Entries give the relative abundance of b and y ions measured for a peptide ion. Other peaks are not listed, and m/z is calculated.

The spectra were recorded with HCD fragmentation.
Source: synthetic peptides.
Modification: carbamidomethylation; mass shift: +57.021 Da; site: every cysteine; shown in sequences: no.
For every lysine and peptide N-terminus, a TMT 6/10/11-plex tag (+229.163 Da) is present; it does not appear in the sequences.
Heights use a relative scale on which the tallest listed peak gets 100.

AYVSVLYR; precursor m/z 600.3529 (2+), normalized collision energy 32
175.1190|71 y1
301.2073|36 b1
338.1823|9 y2
451.2664|7 y3
464.2707|29 b2
563.3391|30 b3
637.3668|21 y5
650.3711|66 b4
736.4352|23 y6
749.4395|94 b5
862.5236|100 b6
899.4985|42 y7
1025.5869|29 b7

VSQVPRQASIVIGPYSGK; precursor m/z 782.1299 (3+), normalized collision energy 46
329.2386|36 b1
376.2757|34 y1
416.2707|23 b2
433.2972|40 y2
448.7794|14 b6++
512.8087|3 b7++
520.3292|61 y3
544.3292|90 b3
548.3273|10 b8++
591.8433|34 b9++
643.3976|100 b4
648.3853|21 b10++
683.3926|19 y4
697.9195|14 b11++
740.4504|5 b5
780.4453|25 y5
782.9722|10 b13++
837.4668|33 y6
950.5508|8 y7
1049.6193|4 y8
1182.6792|6 b9

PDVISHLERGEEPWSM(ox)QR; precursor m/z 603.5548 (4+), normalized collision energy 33
175.1190|12 y1
269.1261|5 y4++
303.1775|5 y2
410.6922|32 y6++
439.7503|24 b6++
442.2499|65 b2
450.2129|9 y3
488.2666|12 b11+++
496.2923|7 b7++
531.2808|73 b12+++
537.2449|55 y4
541.3184|100 b3
557.5950|31 y13+++
560.8137|4 b8++
563.6317|55 b13+++
586.6057|22 y14+++
624.3004|4 y15+++
625.6581|11 b14+++
638.8642|1 b9++
646.2960|4 y10++
654.4024|32 b4
654.6688|4 b15+++
657.3231|4 y16+++
667.3749|1 b10++
710.8173|18 y11++
723.3243|9 y5
731.8962|12 b11++
741.4344|30 b5
746.3668|1 b17+++
767.3594|38 y12++
796.4175|55 b12++
820.3770|18 y6
835.8888|19 y13++
844.9439|8 b13++
879.4048|27 y14++
935.9468|3 y15++
937.9836|1 b14++

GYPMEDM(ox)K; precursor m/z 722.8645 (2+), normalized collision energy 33
287.1917|36 b1
376.2757|19 y1
450.2550|100 b2
498.2406|14 y6++
523.3112|19 y2
547.3077|5 b3
638.3381|5 y3
678.3483|7 b4
807.3909|14 b5
922.4178|51 b6
995.4739|34 y6

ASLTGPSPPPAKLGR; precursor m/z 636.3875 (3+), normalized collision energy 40
175.1190|15 y1
232.1404|6 y2
301.2073|25 b1
345.2245|5 y3
387.2634|1 y5++
388.2393|46 b2
435.7898|10 y6++
484.3161|40 y7++
501.3234|44 b3
532.8425|44 y8++
576.3585|3 y9++
602.3711|50 b4
624.8849|4 y10++
653.3956|8 y11++
659.3926|100 b5
702.4824|3 y4
703.9195|5 y12++
756.4453|6 b6
760.4615|2 y13++
773.5195|6 y5
781.9689|1 b12++
803.9775|3 y14++
843.4774|43 b7
867.0217|3 b14++
870.5723|51 y6
967.6250|65 y7
1064.6777|35 y8
1151.7098|13 y9
1248.7626|7 y10
1305.7841|9 y11
1406.8317|4 y12

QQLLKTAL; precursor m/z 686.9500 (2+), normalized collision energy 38
358.2288|100 b1
486.2874|83 b2
535.3604|72 b5++
585.8842|70 b6++
599.3714|65 b3
621.4027|69 b7++
661.4446|53 y4
712.4555|68 b4
774.5287|45 y5
887.6127|32 y6
1015.6713|41 y7

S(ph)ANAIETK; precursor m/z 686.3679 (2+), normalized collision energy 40
376.2757|100 y1
397.1686|25 b1
477.3234|65 y2
582.2486|18 b3
606.3660|53 y3
719.4501|23 y4
790.4872|28 y5
904.5301|15 y6
975.5672|19 y7

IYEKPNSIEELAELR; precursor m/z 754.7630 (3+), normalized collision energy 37
175.1190|55 y1
288.2030|100 y2
343.2543|42 b1
417.2456|4 y3
488.2827|8 y4
496.8127|49 b4++
506.3176|15 b2
545.3391|4 b5++
601.3668|23 y5
602.3605|27 b6++
635.3602|30 b3
635.8355|2 y11++
645.8765|32 b7++
702.4186|25 b8++
730.4094|18 y6
766.9399|41 b9++
814.4645|28 y12++
831.4612|95 b10++
859.4520|19 y7
878.9858|14 y13++
888.0032|35 b11++
923.5217|33 b12++
960.5174|43 y14++
972.5360|9 y8
988.0430|35 b13++
992.6181|4 b4
1044.5851|18 b14++
1059.5681|13 y9
1173.6110|6 y10
1270.6637|52 y11